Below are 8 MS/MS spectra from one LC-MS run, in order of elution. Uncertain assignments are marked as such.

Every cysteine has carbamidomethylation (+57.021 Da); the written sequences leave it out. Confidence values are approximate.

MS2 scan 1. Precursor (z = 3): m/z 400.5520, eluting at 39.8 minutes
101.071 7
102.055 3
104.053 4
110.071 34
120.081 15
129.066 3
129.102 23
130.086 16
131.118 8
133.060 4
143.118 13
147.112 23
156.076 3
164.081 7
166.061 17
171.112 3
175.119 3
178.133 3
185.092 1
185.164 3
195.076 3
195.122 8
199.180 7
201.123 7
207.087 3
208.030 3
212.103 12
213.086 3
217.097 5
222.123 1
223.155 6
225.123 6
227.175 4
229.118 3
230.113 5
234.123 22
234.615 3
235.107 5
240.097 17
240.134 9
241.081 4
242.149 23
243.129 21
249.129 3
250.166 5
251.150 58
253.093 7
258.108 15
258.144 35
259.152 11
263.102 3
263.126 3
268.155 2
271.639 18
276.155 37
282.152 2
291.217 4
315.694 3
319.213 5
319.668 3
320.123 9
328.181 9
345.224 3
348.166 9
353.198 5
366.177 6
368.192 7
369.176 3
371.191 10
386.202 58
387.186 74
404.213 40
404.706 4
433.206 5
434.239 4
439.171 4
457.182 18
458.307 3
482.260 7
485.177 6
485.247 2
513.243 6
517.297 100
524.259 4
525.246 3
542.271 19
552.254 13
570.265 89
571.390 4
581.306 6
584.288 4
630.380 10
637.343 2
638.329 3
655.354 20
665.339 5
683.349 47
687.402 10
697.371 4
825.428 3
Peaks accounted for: 147.112 y1; 276.155 y2; 404.213 y3; 517.297 y4; 259.152 y4 2+; 630.380 y5; 315.694 y5 2+; 687.402 y6; 251.150 b2; 366.177 b3; 513.243 b4; 570.265 b5; 683.349 b6; 129.102 y1-H2O; 130.086 y1-NH3; 258.144 y2-H2O; 386.202 y3-H2O; 387.186 y3-NH3; 348.166 b3-H2O; 552.254 b5-H2O; 665.339 b6-H2O; 223.155 a2; 485.247 a4; 542.271 a5; 655.354 a6; 143.118 internal GL-CO; 171.112 internal GL; 199.180 internal LI-CO; 227.175 internal LI; 230.113 internal QE-CO; 235.107 internal N[+0.9840]F-CO; 240.097 internal QE-H2O; 242.149 internal IQ; 253.093 internal HN[+0.9840]; 258.108 internal QE; 263.102 internal N[+0.9840]F; 320.123 internal N[+0.9840]FG; 371.191 internal IQE; 433.206 internal N[+0.9840]FGL; 457.182 internal HN[+0.9840]FG; 101.071 immonium Q; 102.055 immonium E; 110.071 immonium H; 120.081 immonium F
Suggested sequence: IHN[+0.9840]FGLIQEK - 99%
Calculated monoisotopic mass: 1198.6346 Da
Matched intensity: 75%
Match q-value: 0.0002
Neutral mass: 1198.634 Da
Order not shown by the fragments: I1-H2

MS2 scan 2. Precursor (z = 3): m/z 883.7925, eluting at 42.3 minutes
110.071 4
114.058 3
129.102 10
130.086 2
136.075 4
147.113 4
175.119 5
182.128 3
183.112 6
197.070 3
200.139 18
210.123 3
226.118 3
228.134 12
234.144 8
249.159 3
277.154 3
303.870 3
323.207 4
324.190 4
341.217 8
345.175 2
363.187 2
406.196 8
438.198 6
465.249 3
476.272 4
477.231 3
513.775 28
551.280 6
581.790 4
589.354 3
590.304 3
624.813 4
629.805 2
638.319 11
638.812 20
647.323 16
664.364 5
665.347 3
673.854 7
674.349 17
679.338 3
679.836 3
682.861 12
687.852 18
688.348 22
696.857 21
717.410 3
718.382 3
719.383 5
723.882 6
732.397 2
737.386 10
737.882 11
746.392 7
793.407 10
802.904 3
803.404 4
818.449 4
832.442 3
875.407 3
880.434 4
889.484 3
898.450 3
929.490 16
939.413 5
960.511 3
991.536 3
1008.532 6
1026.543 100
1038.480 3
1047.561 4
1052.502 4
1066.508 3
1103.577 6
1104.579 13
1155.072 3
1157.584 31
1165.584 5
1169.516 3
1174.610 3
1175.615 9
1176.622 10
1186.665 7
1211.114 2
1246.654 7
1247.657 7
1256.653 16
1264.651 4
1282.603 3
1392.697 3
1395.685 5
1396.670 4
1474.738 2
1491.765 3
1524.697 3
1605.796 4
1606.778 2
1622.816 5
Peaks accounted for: 147.113 y1; 234.144 y2; 363.187 y3; 476.272 y4; 589.354 y5; 717.410 y6; 832.442 y7; 929.490 y8; 465.249 y8 2+; 1026.543 y9; 513.775 y9 2+; 1157.584 y10; 1256.653 y11; 1211.114 y21 2+; 228.134 b2; 341.217 b3; 590.304 b10 2+; 647.323 b11 2+; 1392.697 b12; 696.857 b12 2+; 1491.765 b13; 746.392 b13 2+; 1622.816 b14; 129.102 y1-H2O; 130.086 y1-NH3; 345.175 y3-H2O; 1008.532 y9-H2O; 210.123 b2-H2O; 323.207 b3-H2O; 324.190 b3-NH3; 960.511 b8-NH3; 581.790 b10-NH3 2+; 638.319 b11-H2O 2+; 638.812 b11-NH3 2+; 687.852 b12-H2O 2+; 688.348 b12-NH3 2+; 1474.738 b13-NH3; 737.386 b13-H2O 2+; 737.882 b13-NH3 2+; 1605.796 b14-NH3; 802.904 b14-H2O 2+; 803.404 b14-NH3 2+; 200.139 a2; 438.198 internal PPDQ; 551.280 internal PPDQI; 664.364 internal PPDQII; 110.071 immonium H
Suggested sequence: QVLLKEEHSDNVVMPPDQIIESK with an M+1 precursor - 99%
Calculated monoisotopic mass: 2647.3527 Da
Matched intensity: 65%
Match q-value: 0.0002
Neutral mass: 2648.356 Da (M+1 peak)
Order not shown by the fragments: Q1-V2, L4-D10

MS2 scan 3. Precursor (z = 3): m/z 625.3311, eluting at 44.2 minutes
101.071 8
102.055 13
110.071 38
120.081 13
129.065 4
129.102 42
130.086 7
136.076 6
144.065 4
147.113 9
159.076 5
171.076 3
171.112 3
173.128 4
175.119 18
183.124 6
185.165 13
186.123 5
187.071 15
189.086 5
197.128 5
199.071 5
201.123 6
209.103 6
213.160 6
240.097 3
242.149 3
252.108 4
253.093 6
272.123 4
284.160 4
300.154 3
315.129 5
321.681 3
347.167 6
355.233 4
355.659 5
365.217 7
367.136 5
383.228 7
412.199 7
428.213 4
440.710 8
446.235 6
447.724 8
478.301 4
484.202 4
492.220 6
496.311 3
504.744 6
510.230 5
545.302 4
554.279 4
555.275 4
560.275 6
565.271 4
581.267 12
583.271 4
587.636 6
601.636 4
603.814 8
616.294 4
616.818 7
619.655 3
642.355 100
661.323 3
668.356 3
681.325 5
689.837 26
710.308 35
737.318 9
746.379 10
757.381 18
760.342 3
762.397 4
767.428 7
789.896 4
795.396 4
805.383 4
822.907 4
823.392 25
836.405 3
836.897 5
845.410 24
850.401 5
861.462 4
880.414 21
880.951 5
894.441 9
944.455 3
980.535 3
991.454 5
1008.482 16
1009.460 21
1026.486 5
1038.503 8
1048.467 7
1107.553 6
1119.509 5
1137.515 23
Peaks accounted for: 175.119 y1; 347.167 y3; 446.235 y4; 545.302 y5; 642.355 y6; 321.681 y6 2+; 757.381 y7; 894.441 y8; 447.724 y8 2+; 1008.482 y9; 504.744 y9 2+; 1107.553 y10; 554.279 y10 2+; 603.814 y11 2+; 661.323 y12 2+; 689.837 y13 2+; 746.379 y14 2+; 789.896 y15 2+; 880.951 y17 2+; 587.636 y17 3+; 213.160 b2; 383.228 b4; 496.311 b5; 668.356 b7; 767.428 b8; 980.535 b10; 616.818 b12 2+; 991.454 y9-NH3; 681.325 y13-NH3 2+; 822.907 y16-NH3 2+; 365.217 b4-H2O; 478.301 b5-H2O; 185.165 a2; 355.233 a4; 619.655 prec-NH3 3+; 171.076 internal T[-18.0106]S; 171.112 internal IG; 173.128 internal SI-CO; 197.128 internal PV; 201.123 internal SI; 252.108 internal NH; 253.093 internal HD; 272.123 internal GDV; 284.160 internal T[-18.0106]SI; 367.136 internal NHD; 428.213 internal DVVN; 110.071 immonium H
Suggested sequence: LVT[-18.0106]SIGDVVNHDPVVGDR - 85%
Calculated monoisotopic mass: 1872.9694 Da
Matched intensity: 49%
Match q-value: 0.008
Neutral mass: 1872.971 Da
Order not shown by the fragments: G16-D17

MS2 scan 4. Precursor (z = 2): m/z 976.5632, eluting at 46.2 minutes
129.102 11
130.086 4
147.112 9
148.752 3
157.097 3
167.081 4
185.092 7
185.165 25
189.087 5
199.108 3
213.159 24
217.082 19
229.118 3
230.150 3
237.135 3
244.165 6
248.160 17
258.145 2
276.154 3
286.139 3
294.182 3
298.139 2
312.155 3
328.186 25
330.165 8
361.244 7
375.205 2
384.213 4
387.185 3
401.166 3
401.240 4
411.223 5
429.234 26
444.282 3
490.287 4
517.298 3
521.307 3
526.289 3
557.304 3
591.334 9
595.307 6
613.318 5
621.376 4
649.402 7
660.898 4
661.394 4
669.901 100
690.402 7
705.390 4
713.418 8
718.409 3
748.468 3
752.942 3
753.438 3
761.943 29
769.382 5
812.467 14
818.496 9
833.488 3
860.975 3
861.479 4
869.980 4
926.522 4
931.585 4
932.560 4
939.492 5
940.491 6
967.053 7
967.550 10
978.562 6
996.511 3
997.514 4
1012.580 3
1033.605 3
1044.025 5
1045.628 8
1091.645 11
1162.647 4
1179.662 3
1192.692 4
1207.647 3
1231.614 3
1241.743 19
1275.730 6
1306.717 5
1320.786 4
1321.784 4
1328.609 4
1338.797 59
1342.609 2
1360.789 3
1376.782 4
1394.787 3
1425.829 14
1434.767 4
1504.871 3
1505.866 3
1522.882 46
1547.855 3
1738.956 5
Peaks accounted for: 147.112 y1; 248.160 y2; 361.244 y3; 490.287 y4; 591.334 y5; 690.402 y6; 818.496 y7; 931.585 y8; 1045.628 y9; 1241.743 y11; 621.376 y11 2+; 1338.797 y12; 669.901 y12 2+; 1425.829 y13; 713.418 y13 2+; 1522.882 y14; 761.943 y14 2+; 812.467 y15 2+; 1738.956 y16; 869.980 y16 2+; 926.522 y17 2+; 213.159 b2; 328.186 b3; 429.234 b4; 526.289 b5; 613.318 b6; 1360.789 b13; 129.102 y1-H2O; 130.086 y1-NH3; 230.150 y2-H2O; 1320.786 y12-H2O; 660.898 y12-H2O 2+; 661.394 y12-NH3 2+; 1504.871 y14-H2O; 1505.866 y14-NH3; 752.942 y14-H2O 2+; 753.438 y14-NH3 2+; 860.975 y16-H2O 2+; 411.223 b4-H2O; 595.307 b6-H2O; 185.165 a2; 401.240 a4; 967.053 prec-H2O 2+; 967.550 prec-NH3 2+; 157.097 internal PS-CO; 167.081 internal PS-H2O; 185.092 internal PS; 189.087 internal DT-CO; 199.108 internal TP; 217.082 internal DT; 229.118 internal LD; 286.139 internal TPS; 294.182 internal PPV; 312.155 internal LDT-H2O; 330.165 internal LDT; 401.166 internal DTPS; 521.307 internal PPVNL; 649.402 internal PPVNLK; 861.479 y16-H2O 2+ 13C; 1321.784 y12-H2O 13C
Suggested sequence: VLDTPSPPVNLKVTEITK with an M+1 precursor - 99%
Calculated monoisotopic mass: 1950.1037 Da
Matched intensity: 81%
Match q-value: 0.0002
Neutral mass: 1951.112 Da (M+1 peak)
Order not shown by the fragments: P8-V9

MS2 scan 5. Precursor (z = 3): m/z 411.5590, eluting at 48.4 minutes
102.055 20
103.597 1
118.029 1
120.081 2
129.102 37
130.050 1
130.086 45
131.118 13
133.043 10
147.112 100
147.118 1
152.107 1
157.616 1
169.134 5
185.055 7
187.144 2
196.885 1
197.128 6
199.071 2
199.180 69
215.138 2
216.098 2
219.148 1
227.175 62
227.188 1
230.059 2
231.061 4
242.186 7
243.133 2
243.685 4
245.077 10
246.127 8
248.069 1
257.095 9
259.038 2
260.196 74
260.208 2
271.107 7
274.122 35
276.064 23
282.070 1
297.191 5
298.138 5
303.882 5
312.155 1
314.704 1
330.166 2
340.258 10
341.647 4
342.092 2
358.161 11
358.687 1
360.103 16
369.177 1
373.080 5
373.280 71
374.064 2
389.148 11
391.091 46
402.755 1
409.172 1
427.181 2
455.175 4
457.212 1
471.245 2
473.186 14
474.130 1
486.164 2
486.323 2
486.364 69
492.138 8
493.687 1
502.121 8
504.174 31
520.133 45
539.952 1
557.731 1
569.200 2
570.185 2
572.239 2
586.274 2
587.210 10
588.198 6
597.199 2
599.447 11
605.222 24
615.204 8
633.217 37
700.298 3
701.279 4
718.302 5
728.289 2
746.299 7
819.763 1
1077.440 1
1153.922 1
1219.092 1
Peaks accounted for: 147.112 y1; 260.196 y2; 373.280 y3; 187.144 y3 2+; 486.364 y4; 243.685 y4 2+; 599.447 y5; 274.122 b2; 389.148 b3; 504.174 b4; 633.217 b5; 746.299 b6; 129.102 y1-H2O; 130.086 y1-NH3; 242.186 y2-H2O; 486.164 b4-H2O; 615.204 b5-H2O; 728.289 b6-H2O; 246.127 a2; 605.222 a5; 718.302 a6; 199.180 internal LI-CO; 215.138 internal EL-CO; 227.175 internal LI; 231.061 internal DD; 243.133 internal EL; 245.077 internal DE; 248.069 internal CD-CO; 276.064 internal CD; 340.258 internal LIL; 342.092 internal DDE-H2O; 358.161 internal DEL; 360.103 internal DDE; 391.091 internal CDD; 471.245 internal DELI; 473.186 internal DDEL; 520.133 internal CDDE; 102.055 immonium E; 133.043 immonium C(cam)
Suggested sequence: ICDDELILIK with an M+1 precursor - 99%
Calculated monoisotopic mass: 1230.6530 Da
Matched intensity: 84%
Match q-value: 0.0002
Neutral mass: 1231.655 Da (M+1 peak)
Order not shown by the fragments: I1-C2

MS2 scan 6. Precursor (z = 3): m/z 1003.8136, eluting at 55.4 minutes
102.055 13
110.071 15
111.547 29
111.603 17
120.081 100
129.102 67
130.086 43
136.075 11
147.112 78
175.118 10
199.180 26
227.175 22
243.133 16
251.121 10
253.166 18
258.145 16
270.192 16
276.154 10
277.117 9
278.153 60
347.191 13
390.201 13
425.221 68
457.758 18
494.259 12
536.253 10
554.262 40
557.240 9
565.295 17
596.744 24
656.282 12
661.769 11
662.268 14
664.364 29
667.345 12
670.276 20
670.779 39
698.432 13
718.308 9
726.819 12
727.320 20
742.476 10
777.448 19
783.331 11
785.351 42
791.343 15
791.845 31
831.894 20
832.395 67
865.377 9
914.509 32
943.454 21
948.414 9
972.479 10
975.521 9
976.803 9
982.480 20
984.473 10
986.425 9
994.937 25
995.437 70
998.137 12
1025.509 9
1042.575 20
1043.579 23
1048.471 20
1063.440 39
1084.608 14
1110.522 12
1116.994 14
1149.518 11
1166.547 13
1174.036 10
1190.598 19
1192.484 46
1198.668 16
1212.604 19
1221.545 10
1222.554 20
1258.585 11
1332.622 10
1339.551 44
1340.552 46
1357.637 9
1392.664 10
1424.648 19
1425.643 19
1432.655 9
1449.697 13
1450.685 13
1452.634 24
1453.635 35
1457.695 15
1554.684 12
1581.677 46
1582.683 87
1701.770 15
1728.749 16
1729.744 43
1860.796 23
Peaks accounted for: 147.112 y1; 276.154 y2; 347.191 y3; 494.259 y4; 565.295 y5; 664.364 y6; 777.448 y7; 914.509 y8; 457.758 y8 2+; 1084.608 y10; 270.192 b2; 1048.471 b8; 1149.518 b9; 1116.994 b18 2+; 1258.585 b21 2+; 129.102 y1-H2O; 130.086 y1-NH3; 258.145 y2-H2O; 972.479 y17-H2O 2+; 1110.522 y19-H2O 2+; 253.166 b2-NH3; 175.118 b3-H2O 2+; 984.473 b8-CH4SO; 783.331 b12-H2O 2+; 982.480 prec-CH4SO 3+; 998.137 prec-NH3 3+; 102.055 immonium E; 110.071 immonium H; 120.081 immonium F
Suggested sequence: LRPEEM[+15.9949]FETW[+3.9949]EDDLNGIHIVAFAEK - 80%
Neutral mass: 3008.419 Da

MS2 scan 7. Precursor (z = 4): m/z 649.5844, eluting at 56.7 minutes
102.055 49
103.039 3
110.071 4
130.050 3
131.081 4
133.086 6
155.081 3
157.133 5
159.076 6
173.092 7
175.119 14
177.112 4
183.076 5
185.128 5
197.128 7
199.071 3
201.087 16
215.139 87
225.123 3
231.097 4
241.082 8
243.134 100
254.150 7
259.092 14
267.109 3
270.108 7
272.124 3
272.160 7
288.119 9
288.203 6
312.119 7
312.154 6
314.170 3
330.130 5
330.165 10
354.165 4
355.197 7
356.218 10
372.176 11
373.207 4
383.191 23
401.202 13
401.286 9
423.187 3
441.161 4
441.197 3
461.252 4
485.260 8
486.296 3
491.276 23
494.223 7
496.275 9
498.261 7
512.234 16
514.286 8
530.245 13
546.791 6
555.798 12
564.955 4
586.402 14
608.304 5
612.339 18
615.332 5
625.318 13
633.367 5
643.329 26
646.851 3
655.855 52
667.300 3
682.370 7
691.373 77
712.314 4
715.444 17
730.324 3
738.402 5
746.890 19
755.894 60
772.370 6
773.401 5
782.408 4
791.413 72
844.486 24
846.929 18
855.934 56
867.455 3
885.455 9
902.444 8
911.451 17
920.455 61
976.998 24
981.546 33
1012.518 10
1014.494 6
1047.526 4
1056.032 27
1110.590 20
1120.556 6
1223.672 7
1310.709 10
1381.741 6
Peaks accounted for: 175.119 y1; 288.203 y2; 401.286 y3; 586.402 y5; 715.444 y6; 844.486 y7; 981.546 y8; 491.276 y8 2+; 1110.590 y9; 555.798 y9 2+; 1223.672 y10; 612.339 y10 2+; 1310.709 y11; 655.855 y11 2+; 1381.741 y12; 691.373 y12 2+; 461.252 y12 3+; 755.894 y13 2+; 791.413 y14 2+; 855.934 y15 2+; 920.455 y16 2+; 976.998 y17 2+; 1012.518 y18 2+; 1056.032 y19 2+; 1120.556 y20 2+; 243.134 b2; 356.218 b3; 485.260 b4; 643.329 b6; 885.455 b8; 1014.494 b9; 546.791 y9-H2O 2+; 646.851 y11-H2O 2+; 682.370 y12-H2O 2+; 746.890 y13-H2O 2+; 782.408 y14-H2O 2+; 846.929 y15-H2O 2+; 911.451 y16-H2O 2+; 1047.526 y19-NH3 2+; 225.123 b2-H2O; 625.318 b6-H2O; 738.402 b7-H2O; 215.139 a2; 615.332 a6; 131.081 internal SA-CO; 157.133 internal AL-CO; 159.076 internal SA; 173.092 internal EA-CO; 183.076 internal EA-H2O; 185.128 internal AL; 201.087 internal EA; 231.097 internal EE-CO; 241.082 internal EE-H2O; 254.150 internal SAL-H2O; 259.092 internal EE; 267.109 internal EH; 270.108 internal Q[+0.9840]SA-H2O; 272.124 internal AEA; 272.160 internal SAL; 288.119 internal Q[+0.9840]SA; 312.119 internal EEA-H2O; 312.154 internal LQ[+0.9840]S-H2O; 314.170 internal ALE; 330.130 internal EEA; 330.165 internal LQ[+0.9840]S; 354.165 internal ELQ[+0.9840]-H2O; 372.176 internal ELQ[+0.9840]; 401.202 internal LQ[+0.9840]SA; 102.055 immonium E; 110.071 immonium H
Suggested sequence: LELQ[+0.9840]SALEEAEASLEHEEGKILR - 99%
Calculated monoisotopic mass: 2594.3075 Da
Matched intensity: 87%
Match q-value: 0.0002
Neutral mass: 2594.308 Da
Order not shown by the fragments: L1-E2, G19-K20

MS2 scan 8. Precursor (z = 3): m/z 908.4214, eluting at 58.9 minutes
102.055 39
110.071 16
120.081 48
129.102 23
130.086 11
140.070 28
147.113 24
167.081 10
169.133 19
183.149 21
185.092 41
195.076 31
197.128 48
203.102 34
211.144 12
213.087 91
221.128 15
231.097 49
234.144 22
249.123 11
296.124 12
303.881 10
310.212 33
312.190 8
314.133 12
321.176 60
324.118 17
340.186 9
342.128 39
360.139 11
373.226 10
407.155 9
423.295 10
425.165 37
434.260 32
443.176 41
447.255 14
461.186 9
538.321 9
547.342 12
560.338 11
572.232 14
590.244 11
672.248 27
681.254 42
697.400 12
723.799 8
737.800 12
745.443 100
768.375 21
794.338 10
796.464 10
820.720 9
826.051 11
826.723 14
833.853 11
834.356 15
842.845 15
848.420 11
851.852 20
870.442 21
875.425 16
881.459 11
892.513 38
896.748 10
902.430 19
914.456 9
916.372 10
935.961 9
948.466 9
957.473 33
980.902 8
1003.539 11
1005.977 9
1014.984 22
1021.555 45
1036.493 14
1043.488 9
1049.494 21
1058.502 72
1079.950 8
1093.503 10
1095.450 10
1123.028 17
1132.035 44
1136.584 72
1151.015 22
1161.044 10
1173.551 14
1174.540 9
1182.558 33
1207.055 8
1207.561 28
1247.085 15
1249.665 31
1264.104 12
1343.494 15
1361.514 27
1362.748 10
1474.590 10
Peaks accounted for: 147.113 y1; 234.144 y2; 321.176 y3; 434.260 y4; 547.342 y5; 745.443 y7; 373.226 y7 2+; 892.513 y8; 1021.555 y9; 1136.584 y10; 1249.665 y11; 1362.748 y12; 870.442 y15 2+; 957.473 y17 2+; 1014.984 y18 2+; 1058.502 y19 2+; 1132.035 y20 2+; 1182.558 y21 2+; 1247.085 y22 2+; 231.097 b2; 360.139 b3; 461.186 b4; 1361.514 b12; 1474.590 b13; 129.102 y1-H2O; 130.086 y1-NH3; 1003.539 y9-H2O; 948.466 y17-H2O 2+; 1005.977 y18-H2O 2+; 1049.494 y19-H2O 2+; 1123.028 y20-H2O 2+; 1173.551 y21-H2O 2+; 213.087 b2-H2O; 342.128 b3-H2O; 443.176 b4-H2O; 590.244 b5-H2O; 1343.494 b12-H2O; 102.055 a1; 203.102 a2; 167.081 internal SP-H2O; 183.149 internal PI-CO; 185.092 internal SP; 211.144 internal PI; 221.128 internal TF-CO; 249.123 internal TF; 312.190 internal PTL; 120.081 immonium F
Suggested sequence: ETETFSDSSPIEIIDEFPTLISSK with a calcium ion in place of two protons (+37.947 Da) (unlocalised) - 90%
Neutral mass: 2722.242 Da

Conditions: The sample was taken from Homo sapiens. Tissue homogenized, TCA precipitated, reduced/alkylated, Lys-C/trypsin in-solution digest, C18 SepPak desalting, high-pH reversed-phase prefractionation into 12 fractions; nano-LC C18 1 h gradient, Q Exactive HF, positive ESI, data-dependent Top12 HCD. Conditions of this sample: material: right atrium biopsy; clinical group: mitral valve regurgitation; fraction: 3. Protein cleavage by trypsin. Precursors were fragmented using HCD.